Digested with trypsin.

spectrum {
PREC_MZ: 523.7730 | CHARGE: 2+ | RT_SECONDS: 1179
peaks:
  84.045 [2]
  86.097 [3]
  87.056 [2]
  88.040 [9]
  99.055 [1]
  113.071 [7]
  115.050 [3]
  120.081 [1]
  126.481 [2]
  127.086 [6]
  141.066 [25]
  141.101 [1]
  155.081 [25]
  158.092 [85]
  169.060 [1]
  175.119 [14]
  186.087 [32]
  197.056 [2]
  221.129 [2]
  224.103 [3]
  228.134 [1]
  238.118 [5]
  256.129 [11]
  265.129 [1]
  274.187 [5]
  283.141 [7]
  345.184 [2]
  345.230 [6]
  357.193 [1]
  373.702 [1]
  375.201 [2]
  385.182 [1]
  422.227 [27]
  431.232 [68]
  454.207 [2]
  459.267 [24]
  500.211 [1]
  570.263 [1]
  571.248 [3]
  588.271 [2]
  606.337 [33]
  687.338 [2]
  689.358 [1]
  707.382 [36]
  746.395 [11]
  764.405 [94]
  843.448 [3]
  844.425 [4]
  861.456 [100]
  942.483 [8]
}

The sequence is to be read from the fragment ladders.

The neutral mass of the precursor (m/z 523.7730, 2+) is 1045.531 Da.

The y series goes from the C-terminus, and its starting value is water plus a proton (19.018):
y1 175.119: +156.101 = R
y2 274.187: +99.068 = V
y4 459.267: +185.080 = a gap, perhaps A + N, or G + Q
y5 606.337: +147.070 = F
y6 707.382: +101.045 = T
y7 764.405: +57.023 = G
y8 861.456: +97.051 = P
Spacing between the final y ion and MH+: 185.08 = a gap, perhaps A + N, or G + Q

b ions in order from the N-terminus, measured from a proton (1.007):
b2 186.087: +185.080 = a gap, perhaps A + N, or G + Q
b3 283.141: +97.054 = P
b(n) 588.271: +305.130 = an unassigned stretch

These singly charged ions give only part of the sequence: <185.080>PGTF<185.080>VR.

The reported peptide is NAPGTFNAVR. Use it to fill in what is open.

185.080: NA, 185.080 by calculation
185.080: NA, 185.080 by calculation
Total: 1045.530 Da calculated, 1045.531 Da from the precursor.

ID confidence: 99%
Fragment ions:
mz,ion
87.056,a(1)
120.081,imm. F
127.086,internal PG-CO
155.081,internal PG
158.092,a(2)
169.060,b(2)-NH3
175.119,y(1)
186.087,b(2)
238.118,internal PGT-H2O
256.129,internal PGT
265.129,b(3)-H2O
274.187,y(2)
283.141,b(3)
373.702,y(7)-H2O 2+
422.227,y(8)-H2O 2+
431.232,y(8) 2+
459.267,y(4)
570.263,b(6)-H2O
571.248,b(6)-NH3
588.271,b(6)
606.337,y(5)
707.382,y(6)
746.395,y(7)-H2O
764.405,y(7)
843.448,y(8)-H2O
844.425,y(8)-NH3
861.456,y(8)